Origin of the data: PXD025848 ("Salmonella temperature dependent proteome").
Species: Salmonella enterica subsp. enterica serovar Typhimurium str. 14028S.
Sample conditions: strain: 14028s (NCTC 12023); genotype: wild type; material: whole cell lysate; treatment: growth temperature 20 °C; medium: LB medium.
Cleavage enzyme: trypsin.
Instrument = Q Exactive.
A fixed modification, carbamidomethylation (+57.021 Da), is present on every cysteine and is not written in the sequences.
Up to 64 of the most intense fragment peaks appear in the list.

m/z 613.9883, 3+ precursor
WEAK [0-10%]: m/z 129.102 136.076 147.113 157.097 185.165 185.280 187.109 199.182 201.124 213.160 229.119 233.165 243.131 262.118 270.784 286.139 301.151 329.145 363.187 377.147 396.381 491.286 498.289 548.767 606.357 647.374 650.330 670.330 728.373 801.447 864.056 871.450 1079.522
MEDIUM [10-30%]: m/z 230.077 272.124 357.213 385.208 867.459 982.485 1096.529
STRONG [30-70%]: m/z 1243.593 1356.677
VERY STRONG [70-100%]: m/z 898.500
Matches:
1) VGDIVIFNDGYGVKSEK (very high)
Molecular formula: C83H130N20O27 | Calculated mass: 1838.9414 Da | Cleavages seen: 12 of 16 | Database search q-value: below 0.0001 | Source protein: Co-chaperonin GroES (groES, P0A1D5) | Residues: 61-77
Labelled peaks:
y11	1243.593
y12	1356.677
b3	272.124
y10	1096.529
ND internal	230.077
b4	385.208
a4	357.213
y8	867.459
y9	982.485
IV-28 internal	185.165
y6	647.374
y13^2+	728.373
GDI internal	286.139
DI-28 internal	201.124
a2	129.102
y3	363.187
IV internal	213.160
y4	491.286
immonium Y	136.076
DI internal	229.119
y12-17^2+	670.330
y10^2+	548.767
FN internal	262.118
FND internal	377.147
b2	157.097
y1	147.113